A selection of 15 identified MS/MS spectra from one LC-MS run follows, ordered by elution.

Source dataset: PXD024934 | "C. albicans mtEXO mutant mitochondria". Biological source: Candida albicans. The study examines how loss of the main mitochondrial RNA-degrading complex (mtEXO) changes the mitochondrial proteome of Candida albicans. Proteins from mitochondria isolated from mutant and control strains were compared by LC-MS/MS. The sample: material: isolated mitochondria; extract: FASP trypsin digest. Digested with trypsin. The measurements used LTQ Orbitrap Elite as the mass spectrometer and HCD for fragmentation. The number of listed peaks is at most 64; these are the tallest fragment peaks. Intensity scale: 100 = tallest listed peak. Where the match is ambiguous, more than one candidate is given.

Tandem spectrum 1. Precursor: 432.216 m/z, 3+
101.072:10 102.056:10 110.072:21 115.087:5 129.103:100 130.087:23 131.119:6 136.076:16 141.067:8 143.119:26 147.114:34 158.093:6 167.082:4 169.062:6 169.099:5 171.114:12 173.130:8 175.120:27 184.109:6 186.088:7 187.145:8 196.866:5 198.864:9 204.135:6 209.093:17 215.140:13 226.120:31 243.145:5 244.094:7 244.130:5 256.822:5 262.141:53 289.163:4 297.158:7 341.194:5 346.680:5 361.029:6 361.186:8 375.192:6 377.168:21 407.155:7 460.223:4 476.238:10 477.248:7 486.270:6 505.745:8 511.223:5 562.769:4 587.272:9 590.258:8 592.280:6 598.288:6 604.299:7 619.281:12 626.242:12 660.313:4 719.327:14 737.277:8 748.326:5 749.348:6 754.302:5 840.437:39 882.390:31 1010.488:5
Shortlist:
1) VANKYDQVDDK (confidence 99%)
Marked peaks:
- imm(Q), 101.072
- y1-H2O, 129.103
- y1-NH3, 130.087
- imm(Y), 136.076
- a2, 143.119
- y1, 147.114
- b2, 171.114
- y2-H2O, 244.130
- y2, 262.141
- y3, 377.168
- internal-YDQ, 407.155
- y4, 476.238
- internal-ANKY, 477.248
- y8 2+, 505.745
- y9 2+, 562.769
- y5-NH3, 587.272
- y10 2+, 598.288
- y5, 604.299
- y6, 719.327
- y7, 882.390
- y8, 1010.488

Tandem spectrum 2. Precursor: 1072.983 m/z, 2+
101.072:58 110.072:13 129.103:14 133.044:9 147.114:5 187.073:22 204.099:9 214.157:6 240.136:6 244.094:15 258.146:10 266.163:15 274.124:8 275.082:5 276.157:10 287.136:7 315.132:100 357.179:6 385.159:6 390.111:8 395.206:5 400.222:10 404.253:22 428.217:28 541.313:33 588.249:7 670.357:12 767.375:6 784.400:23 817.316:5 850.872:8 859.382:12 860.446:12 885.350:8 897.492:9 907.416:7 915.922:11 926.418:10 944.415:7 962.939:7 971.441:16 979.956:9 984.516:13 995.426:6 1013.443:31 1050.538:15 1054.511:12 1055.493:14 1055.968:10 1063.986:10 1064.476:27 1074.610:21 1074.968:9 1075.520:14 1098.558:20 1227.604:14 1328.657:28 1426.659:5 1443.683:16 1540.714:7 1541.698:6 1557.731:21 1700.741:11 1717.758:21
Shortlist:
1) ADQLC(+57.02)NDTENSLNEHKEK (confidence 99%)
Marked peaks:
- imm(Q), 101.072
- imm(H), 110.072
- y1-H2O, 129.103
- imm(C(cam)), 133.044
- y1, 147.114
- b2, 187.073
- internal-DQ, 244.094
- y2-H2O, 258.146
- internal-HK, 266.163
- internal-LC(+57.02), 274.124
- internal-C(+57.02)N, 275.082
- y2, 276.157
- a3, 287.136
- b3, 315.132
- internal-DQL, 357.179
- internal-C(+57.02)ND, 390.111
- internal-EHK, 395.206
- a4, 400.222
- y3, 404.253
- b4, 428.217
- y4, 541.313
- b5, 588.249
- y5, 670.357
- y6-NH3, 767.375
- y6, 784.400
- b7, 817.316
- y14-NH3 2+, 850.872
- y14 2+, 859.382
- y7, 897.492
- y15-NH3 2+, 907.416
- y15 2+, 915.922
- y16-NH3 2+, 971.441
- y16 2+, 979.956
- y8, 984.516
- precursor-H2O 2+, 1063.986
- precursor-NH3 2+, 1064.476
- y9, 1098.558
- y10, 1227.604
- y11, 1328.657
- y12-NH3, 1426.659
- y12, 1443.683
- y13, 1557.731
- y14-NH3, 1700.741
- y14, 1717.758

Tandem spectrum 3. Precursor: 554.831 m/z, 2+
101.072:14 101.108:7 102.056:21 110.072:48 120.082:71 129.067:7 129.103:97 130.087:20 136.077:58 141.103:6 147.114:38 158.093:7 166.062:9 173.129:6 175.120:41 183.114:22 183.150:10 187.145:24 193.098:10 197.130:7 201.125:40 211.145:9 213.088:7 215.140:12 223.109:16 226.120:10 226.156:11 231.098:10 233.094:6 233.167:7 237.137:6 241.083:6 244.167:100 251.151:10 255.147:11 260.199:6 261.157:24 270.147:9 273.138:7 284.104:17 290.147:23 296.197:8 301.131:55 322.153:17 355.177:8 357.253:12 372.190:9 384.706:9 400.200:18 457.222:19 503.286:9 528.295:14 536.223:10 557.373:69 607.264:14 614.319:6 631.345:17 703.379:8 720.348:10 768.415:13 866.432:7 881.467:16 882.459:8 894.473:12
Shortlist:
1) KVIHLLDDR (confidence 99%)
Marked peaks:
- a1, 101.108
- imm(H), 110.072
- y1-NH3, 158.093
- y1, 175.120
- b2-NH3, 211.145
- y2, 290.147
- y6 2+, 384.706
- y5-NH3, 614.319
- y5, 631.345

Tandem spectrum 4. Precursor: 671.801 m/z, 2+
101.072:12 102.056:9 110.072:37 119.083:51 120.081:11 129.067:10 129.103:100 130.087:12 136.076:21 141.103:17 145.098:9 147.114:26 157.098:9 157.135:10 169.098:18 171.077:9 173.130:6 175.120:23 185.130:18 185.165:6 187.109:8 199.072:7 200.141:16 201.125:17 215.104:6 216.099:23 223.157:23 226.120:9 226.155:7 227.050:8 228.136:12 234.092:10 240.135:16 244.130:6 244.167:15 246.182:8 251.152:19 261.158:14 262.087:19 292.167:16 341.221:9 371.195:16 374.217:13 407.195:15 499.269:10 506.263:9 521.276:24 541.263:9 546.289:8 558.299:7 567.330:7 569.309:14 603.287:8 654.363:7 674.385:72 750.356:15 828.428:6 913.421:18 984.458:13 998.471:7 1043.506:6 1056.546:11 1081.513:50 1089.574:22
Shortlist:
1) TNETDNFPYNK (confidence 99%)
Marked peaks:
- imm(E), 102.056
- imm(F), 120.081
- y1-H2O, 129.103
- y1-NH3, 130.087
- imm(Y), 136.076
- y1, 147.114
- b2-NH3, 199.072
- b2, 216.099
- y2-NH3, 244.130
- y2, 261.158
- y3-NH3, 407.195
- y4, 521.276
- y8, 998.471

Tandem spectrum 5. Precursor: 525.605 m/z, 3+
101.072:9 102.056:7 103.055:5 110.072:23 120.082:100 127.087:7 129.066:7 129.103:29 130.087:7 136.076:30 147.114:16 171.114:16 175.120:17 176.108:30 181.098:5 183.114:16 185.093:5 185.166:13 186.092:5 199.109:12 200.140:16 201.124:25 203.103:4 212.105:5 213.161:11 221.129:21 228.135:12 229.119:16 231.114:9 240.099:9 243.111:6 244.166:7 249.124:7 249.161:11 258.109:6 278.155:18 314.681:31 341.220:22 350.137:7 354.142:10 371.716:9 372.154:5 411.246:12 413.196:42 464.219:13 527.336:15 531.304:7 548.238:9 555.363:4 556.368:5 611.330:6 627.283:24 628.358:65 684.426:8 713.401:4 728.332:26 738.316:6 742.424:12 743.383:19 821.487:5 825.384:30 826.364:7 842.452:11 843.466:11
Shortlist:
1) FTEQNLVDPNNKR (confidence 99%)
Marked peaks:
- imm(Q), 101.072
- imm(E), 102.056
- imm(F), 120.082
- y1, 175.120
- a2, 221.129
- b2-H2O, 231.114
- b2, 249.124
- y5 2+, 314.681
- internal-EQN-H2O, 354.142
- internal-EQN, 372.154
- y4, 531.304
- y5-NH3, 611.330
- y5, 628.358
- y6, 743.383
- y7, 842.452

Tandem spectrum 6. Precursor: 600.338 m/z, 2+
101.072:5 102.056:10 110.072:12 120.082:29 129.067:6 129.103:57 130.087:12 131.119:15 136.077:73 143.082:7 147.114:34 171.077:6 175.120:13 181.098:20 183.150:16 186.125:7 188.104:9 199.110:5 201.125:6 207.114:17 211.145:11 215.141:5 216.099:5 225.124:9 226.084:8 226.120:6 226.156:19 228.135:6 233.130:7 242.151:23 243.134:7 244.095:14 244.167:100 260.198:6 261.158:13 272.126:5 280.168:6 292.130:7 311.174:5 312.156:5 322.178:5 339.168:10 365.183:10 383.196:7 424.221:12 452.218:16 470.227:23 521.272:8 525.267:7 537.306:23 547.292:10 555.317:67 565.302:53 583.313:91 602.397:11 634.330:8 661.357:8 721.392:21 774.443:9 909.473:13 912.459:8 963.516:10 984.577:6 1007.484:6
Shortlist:
1) NTPIIGITENK (confidence 90%)
Marked peaks:
- imm(E), 102.056
- y1-H2O, 129.103
- y1-NH3, 130.087
- y1, 147.114
- a2, 188.104
- b2, 216.099
- y2, 261.158
- y6-H2O 2+, 322.178
- y6, 661.357
- y7, 774.443
- y9, 984.577

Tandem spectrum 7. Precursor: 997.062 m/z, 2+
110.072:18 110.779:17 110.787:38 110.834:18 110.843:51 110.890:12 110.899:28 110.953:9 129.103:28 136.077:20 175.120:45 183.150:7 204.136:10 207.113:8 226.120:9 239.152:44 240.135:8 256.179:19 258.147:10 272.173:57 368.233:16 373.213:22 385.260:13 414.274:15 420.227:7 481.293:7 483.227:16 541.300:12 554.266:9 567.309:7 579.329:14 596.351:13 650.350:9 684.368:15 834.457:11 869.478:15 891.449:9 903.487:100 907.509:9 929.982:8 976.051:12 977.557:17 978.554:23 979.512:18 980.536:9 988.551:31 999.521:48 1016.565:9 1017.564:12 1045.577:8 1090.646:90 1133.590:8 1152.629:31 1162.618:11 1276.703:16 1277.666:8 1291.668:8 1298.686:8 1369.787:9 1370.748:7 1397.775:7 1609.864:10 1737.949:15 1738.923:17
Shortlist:
1) VRPQHVADIPANVPNPIR (confidence 99%)
Marked peaks:
- imm(H), 110.072
- y1, 175.120
- internal-PQ, 226.120
- b2-NH3, 239.152
- b2, 256.179
- y3-NH3, 368.233
- y3, 385.260
- b4, 481.293
- y5-NH3, 579.329
- y5, 596.351
- y16 2+, 869.478
- b8, 903.487
- y9, 977.557
- precursor-NH3 2+, 988.551
- b9, 1016.565
- y10, 1090.646
- y12, 1276.703
- b12, 1298.686
- a13, 1369.787
- b13, 1397.775
- y16, 1737.949

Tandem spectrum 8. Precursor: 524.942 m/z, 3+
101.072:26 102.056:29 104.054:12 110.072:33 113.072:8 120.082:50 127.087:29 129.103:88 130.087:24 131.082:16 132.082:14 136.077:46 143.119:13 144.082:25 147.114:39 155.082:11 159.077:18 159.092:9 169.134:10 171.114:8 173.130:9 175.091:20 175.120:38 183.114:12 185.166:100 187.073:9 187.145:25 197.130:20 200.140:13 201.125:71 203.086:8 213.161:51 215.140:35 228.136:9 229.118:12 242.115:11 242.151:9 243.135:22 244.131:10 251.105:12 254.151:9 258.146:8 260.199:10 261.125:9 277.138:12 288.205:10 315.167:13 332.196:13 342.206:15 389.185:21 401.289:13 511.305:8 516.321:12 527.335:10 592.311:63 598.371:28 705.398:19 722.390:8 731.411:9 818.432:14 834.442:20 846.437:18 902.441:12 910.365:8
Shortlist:
1) ASTLQAVDFEHNIK (confidence 90%)
Marked peaks:
- imm(Q), 101.072
- imm(E), 102.056
- imm(H), 110.072
- imm(F), 120.082
- y1-H2O, 129.103
- y1-NH3, 130.087
- a2, 131.082
- y1, 147.114
- b2, 159.077
- b3-H2O, 242.115
- y2, 260.199
- y4, 511.305
- y7, 902.441

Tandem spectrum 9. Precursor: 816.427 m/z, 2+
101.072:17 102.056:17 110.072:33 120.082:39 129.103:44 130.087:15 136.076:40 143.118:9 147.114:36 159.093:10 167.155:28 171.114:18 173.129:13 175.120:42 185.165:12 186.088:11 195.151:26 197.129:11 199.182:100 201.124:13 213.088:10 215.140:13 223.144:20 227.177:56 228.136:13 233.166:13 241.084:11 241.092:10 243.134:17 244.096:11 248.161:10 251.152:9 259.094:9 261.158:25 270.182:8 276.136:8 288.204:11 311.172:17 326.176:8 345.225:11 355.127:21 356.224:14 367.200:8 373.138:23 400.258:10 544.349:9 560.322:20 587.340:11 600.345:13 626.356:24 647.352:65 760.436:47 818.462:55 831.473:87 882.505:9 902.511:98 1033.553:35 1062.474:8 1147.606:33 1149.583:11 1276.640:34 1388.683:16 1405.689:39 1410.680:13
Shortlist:
1) LIEENMAALSSQGLR (confidence 99%)
Marked peaks:
- imm(Q), 101.072
- imm(E), 102.056
- internal-GL-CO, 143.118
- internal-GL, 171.114
- internal-LS-CO, 173.129
- y1, 175.120
- internal-QG, 186.088
- a2, 199.182
- internal-LS, 201.124
- internal-IE-CO, 215.140
- b2, 227.177
- internal-EE-H2O, 241.084
- internal-IE, 243.134
- internal-EN, 244.096
- internal-EE, 259.094
- y2, 288.204
- y3, 345.225
- internal-EEN-H2O, 355.127
- b3, 356.224
- internal-EEN, 373.138
- y5, 560.322
- y6, 647.352
- y7, 760.436
- y8, 831.473
- y9, 902.511
- y10, 1033.553
- y11, 1147.606
- y12, 1276.640
- y13, 1405.689

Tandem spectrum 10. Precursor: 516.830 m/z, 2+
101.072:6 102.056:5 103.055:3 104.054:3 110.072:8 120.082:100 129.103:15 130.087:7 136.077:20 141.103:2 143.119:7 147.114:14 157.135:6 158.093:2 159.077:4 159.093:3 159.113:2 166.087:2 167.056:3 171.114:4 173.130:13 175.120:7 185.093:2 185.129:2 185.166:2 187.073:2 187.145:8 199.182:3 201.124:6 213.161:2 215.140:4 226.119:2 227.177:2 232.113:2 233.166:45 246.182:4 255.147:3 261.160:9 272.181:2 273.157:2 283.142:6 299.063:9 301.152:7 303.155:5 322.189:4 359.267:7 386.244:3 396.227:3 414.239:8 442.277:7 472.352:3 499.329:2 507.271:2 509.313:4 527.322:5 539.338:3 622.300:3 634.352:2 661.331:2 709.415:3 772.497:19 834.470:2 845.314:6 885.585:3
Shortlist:
1) FLGGSVILVK (confidence 99%)
Marked peaks:
- imm(F), 120.082
- y1-H2O, 129.103
- y1-NH3, 130.087
- internal-LG-CO, 143.119
- y1, 147.114
- internal-LG, 171.114
- internal-VI-CO, 185.166
- internal-IL-CO, 199.182
- internal-VI, 213.161
- internal-IL, 227.177
- a2, 233.166
- y2, 246.182
- b2, 261.160
- internal-GGSV, 301.152
- y3, 359.267
- y4, 472.352
- y8, 772.497
- y9, 885.585

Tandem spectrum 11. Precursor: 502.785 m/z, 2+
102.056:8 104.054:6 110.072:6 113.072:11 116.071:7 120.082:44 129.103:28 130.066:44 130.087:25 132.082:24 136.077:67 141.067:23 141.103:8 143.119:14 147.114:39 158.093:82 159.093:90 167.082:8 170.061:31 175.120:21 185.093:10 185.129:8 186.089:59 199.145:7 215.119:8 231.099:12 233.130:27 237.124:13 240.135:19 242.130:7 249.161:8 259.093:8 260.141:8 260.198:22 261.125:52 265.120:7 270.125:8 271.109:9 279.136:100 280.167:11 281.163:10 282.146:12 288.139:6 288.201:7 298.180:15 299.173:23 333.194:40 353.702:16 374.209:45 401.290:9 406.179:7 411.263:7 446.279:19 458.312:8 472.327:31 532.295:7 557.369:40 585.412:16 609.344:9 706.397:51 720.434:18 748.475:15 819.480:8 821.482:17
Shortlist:
1) NALPYLWK (confidence 99%)
Marked peaks:
- y1-H2O, 129.103
- y1-NH3, 130.087
- imm(Y), 136.077
- y1, 147.114
- a2, 158.093
- imm(W), 159.093
- b2, 186.089
- b3-H2O, 281.163
- b3-NH3, 282.146
- b3, 299.173
- y2, 333.194
- y5 2+, 353.702
- internal-LPY, 374.209
- y3, 446.279
- y4, 609.344
- y5, 706.397
- y6, 819.480

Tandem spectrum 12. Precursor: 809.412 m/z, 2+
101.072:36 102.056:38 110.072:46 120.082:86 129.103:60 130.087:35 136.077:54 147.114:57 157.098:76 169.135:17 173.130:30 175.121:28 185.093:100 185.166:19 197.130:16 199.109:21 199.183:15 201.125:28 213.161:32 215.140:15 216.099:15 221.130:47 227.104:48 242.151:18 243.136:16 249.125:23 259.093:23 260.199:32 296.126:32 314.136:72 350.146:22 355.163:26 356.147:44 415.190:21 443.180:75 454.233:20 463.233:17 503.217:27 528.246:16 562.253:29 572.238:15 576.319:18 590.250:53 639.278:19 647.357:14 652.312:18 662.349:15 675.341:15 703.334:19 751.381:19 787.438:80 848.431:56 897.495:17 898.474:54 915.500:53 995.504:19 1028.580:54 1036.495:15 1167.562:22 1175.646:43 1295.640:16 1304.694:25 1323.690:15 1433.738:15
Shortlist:
1) SPEEFIQGENNLLK (confidence 99%)
Marked peaks:
- imm(Q), 101.072
- imm(E), 102.056
- imm(F), 120.082
- y1-H2O, 129.103
- y1-NH3, 130.087
- y1, 147.114
- a2, 157.098
- b2, 185.093
- internal-PE-CO, 199.109
- internal-PE, 227.104
- internal-IQ, 242.151
- internal-EE, 259.093
- y2, 260.199
- b3-H2O, 296.126
- b3, 314.136
- internal-PEE, 356.147
- b4, 443.180
- internal-PEEF, 503.217
- a5, 562.253
- b5-H2O, 572.238
- b5, 590.250
- a6, 675.341
- b6, 703.334
- y7, 787.438
- y8-NH3, 898.474
- y8, 915.500
- y9, 1028.580
- y10, 1175.646
- y11, 1304.694
- y12, 1433.738

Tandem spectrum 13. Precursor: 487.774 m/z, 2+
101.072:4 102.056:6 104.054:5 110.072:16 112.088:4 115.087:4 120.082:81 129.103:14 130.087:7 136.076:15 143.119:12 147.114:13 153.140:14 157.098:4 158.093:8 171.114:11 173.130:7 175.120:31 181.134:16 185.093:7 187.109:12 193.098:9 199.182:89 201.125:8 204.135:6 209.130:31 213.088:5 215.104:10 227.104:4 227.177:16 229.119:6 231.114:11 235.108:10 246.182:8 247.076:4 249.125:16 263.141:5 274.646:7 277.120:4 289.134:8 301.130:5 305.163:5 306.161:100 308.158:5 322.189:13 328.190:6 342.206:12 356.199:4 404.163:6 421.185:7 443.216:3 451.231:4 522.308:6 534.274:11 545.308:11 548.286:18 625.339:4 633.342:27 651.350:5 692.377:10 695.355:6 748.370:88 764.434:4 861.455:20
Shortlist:
1) IIDVLDMR (confidence 99%)
Marked peaks:
- imm(M), 104.054
- imm(R-NH3), 112.088
- y1-NH3, 158.093
- y1, 175.120
- internal-DV-CO, 187.109
- a2, 199.182
- internal-ID-CO, 201.125
- internal-DV, 215.104
- b2, 227.177
- internal-ID, 229.119
- internal-DM, 247.076
- y2-NH3, 289.134
- y2, 306.161
- internal-IDV, 328.190
- b3, 342.206
- y3-NH3, 404.163
- y3, 421.185
- internal-DVLD, 443.216
- y4, 534.274
- y5, 633.342
- y6, 748.370
- y7, 861.455

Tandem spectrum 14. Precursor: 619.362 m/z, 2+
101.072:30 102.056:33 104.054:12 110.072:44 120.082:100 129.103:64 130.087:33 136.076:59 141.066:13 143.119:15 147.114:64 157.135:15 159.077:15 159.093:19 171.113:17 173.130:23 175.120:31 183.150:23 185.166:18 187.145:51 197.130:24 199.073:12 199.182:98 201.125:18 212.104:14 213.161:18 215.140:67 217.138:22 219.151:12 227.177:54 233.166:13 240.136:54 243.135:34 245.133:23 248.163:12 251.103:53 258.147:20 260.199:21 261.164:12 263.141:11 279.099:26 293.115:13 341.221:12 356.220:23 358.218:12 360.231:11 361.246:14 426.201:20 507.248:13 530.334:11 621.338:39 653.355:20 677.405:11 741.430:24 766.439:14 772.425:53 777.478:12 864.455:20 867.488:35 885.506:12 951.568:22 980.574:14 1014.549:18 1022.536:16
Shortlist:
1) GTVLTIYELTK (confidence 99%)
Marked peaks:
- imm(E), 102.056
- y1-H2O, 129.103
- y1-NH3, 130.087
- imm(Y), 136.076
- b2-H2O, 141.066
- y1, 147.114
- b2, 159.077
- b3-H2O, 240.136
- y2, 248.163
- b3, 258.147
- y3, 361.246
- internal-TIYE, 507.248
- y5, 653.355
- y6, 766.439
- y7, 867.488
- y8, 980.574

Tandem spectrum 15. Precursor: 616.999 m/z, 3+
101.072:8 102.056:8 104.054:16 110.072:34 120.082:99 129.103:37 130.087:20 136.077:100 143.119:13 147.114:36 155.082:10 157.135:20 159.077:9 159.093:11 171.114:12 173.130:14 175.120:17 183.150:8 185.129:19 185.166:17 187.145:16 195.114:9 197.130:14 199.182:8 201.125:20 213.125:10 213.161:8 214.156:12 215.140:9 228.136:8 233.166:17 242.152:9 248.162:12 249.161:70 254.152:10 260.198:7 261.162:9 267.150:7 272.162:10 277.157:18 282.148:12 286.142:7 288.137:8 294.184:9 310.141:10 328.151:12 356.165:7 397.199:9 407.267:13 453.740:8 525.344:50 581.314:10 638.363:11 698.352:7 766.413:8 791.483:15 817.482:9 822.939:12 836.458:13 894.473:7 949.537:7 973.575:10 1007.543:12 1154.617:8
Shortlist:
1) YILGTFFMDVHPPLAK (confidence 90%)
Marked peaks:
- imm(M), 104.054
- imm(H), 110.072
- imm(F), 120.082
- y1-H2O, 129.103
- y1-NH3, 130.087
- imm(Y), 136.077
- internal-LG-CO, 143.119
- y1, 147.114
- internal-LA-CO, 157.135
- internal-GT, 159.077
- internal-LG, 171.114
- internal-LA, 185.129
- internal-PP, 195.114
- y2-NH3, 201.125
- a2, 249.161
- internal-LGT-H2O, 254.152
- internal-LGT, 272.162
- b2, 277.157
- y5, 525.344
- y9, 1007.543
- y10, 1154.617